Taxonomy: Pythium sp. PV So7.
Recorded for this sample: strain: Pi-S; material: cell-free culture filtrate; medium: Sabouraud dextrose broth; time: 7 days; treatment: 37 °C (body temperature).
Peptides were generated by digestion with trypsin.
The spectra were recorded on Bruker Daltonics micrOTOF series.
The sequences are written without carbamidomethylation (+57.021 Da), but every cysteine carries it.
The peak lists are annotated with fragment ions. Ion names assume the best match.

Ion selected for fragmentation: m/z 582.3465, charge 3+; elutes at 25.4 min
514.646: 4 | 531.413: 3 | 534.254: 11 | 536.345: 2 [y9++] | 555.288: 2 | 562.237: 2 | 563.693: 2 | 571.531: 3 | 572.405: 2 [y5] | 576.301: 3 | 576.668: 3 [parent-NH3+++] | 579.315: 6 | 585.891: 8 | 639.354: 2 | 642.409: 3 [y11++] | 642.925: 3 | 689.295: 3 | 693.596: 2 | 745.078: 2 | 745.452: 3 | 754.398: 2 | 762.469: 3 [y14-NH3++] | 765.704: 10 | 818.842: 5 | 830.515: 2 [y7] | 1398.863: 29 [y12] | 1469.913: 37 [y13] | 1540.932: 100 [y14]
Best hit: GFAADIVKLEEILKAK (0.90)
Calculated mass: 1744.0135 Da
Explained intensity: 71%
Bond coverage: 7 of 15
Order not shown by the fragments: G1-F2, I6-V7, K8-L9, I12-K16